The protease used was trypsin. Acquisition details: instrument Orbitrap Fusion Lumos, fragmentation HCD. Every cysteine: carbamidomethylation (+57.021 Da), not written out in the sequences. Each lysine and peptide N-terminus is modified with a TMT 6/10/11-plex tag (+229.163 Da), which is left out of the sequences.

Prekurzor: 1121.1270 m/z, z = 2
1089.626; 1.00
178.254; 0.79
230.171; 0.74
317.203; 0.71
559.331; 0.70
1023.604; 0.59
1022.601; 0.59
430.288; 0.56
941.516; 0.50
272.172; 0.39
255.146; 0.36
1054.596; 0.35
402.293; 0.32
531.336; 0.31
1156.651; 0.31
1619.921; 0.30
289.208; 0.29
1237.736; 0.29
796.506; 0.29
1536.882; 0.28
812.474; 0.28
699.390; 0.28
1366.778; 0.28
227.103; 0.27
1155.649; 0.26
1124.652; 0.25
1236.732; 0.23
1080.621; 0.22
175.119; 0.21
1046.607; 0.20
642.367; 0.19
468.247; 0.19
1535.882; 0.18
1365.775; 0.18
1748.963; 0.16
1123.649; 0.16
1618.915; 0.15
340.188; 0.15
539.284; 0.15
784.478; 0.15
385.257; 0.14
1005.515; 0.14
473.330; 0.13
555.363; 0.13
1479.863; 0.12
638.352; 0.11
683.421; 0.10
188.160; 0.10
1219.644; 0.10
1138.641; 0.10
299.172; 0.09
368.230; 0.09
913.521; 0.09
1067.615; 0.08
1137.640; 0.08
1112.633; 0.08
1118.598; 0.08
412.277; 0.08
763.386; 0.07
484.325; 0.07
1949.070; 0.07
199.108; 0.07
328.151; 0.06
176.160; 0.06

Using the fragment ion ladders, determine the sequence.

A neutral mass of 2240.239 Da follows from the precursor at m/z 1121.1270 with charge 2+.

Series: y; read from: C-terminus; start: water plus a proton (19.018):
y1 175.119: +156.101 = R
y2 272.172: +97.053 = P
y3 385.257: +113.085 = L/I
y4 484.325: +99.068 = V
y5 555.363: +71.038 = A
y6 683.421: +128.058 = Q
y7 796.506: +113.085 = L/I
y9 1022.601: +226.095 = possibly E + P
y10 1123.649: +101.048 = T
y11 1236.732: +113.083 = L/I
y12 1365.775: +129.043 = E
y14 1535.882: +170.107 = possibly A + V, or G + L/I
MH+ - last y ion: 705.36 = residues left unassigned

The b ladder begins at 1.007 (a proton) and is read from the N-terminus:
b1 317.203: +316.196 = S with the terminal +229.16
b2 430.288: +113.085 = L/I
b3 559.331: +129.043 = E
b5 763.386: +204.055 = possibly G + M(+15.99)
b7 1005.515: +242.129 = possibly E + L/I
b8 1118.598: +113.083 = L/I
b9 1219.644: +101.046 = T

From b 559.331, y 1535.882 and the neutral mass: 147.04 = M(+15.99)
From b 763.386, y 1535.882 and the neutral mass: 57.01 = G
From b 763.386, y 1365.775 and the neutral mass: 113.09 = L/I

The steps fix SLEM[Oxidation]GLELT<226.095>LQAVLPR, where a mass stands for residues that they leave open. I and L are not distinguished.

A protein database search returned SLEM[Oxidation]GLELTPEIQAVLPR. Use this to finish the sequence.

- PE: calculated 226.095, observed 226.095
Whole peptide: calculated 2240.229 Da, measured 2240.239.

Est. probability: 99%
Peak labels: 175.119 is y1 | 272.172 is y2 | 385.257 is y3 | 484.325 is y4 | 555.363 is y5 | 683.421 is y6 | 796.506 is y7 | 1022.601 is y9 | 1123.649 is y10 | 1236.732 is y11 | 1365.775 is y12 | 1535.882 is y14 | 317.203 is b1 | 430.288 is b2 | 559.331 is b3 | 763.386 is b5 | 1005.515 is b7 | 1118.598 is b8 | 1219.644 is b9 | 255.146 is y2-NH3 | 368.230 is y3-NH3 | 1618.915 is y15-CH4SO | 412.277 is b2-H2O | 642.367 is b4-CH4SO | 699.390 is b5-CH4SO | 812.474 is b6-CH4SO | 941.516 is b7-CH4SO | 1054.596 is b8-CH4SO | 1155.649 is b9-CH4SO | 289.208 is a1 | 402.293 is a2 | 531.336 is a3 | 199.108 is internal-TP | 227.103 is internal-PE | 299.172 is internal-QAV | 328.151 is internal-TPE | 340.188 is internal-PEI | 468.247 is internal-PEIQ | 539.284 is internal-PEIQA | 638.352 is internal-PEIQAV | 230.171 is whole tag | 1023.604 is y9 iso1 | 1156.651 is b9-CH4SO iso1 | 1237.736 is y11 iso1 | 1366.778 is y12 iso1 | 1536.882 is y14 iso1 | 1619.921 is y15-CH4SO iso1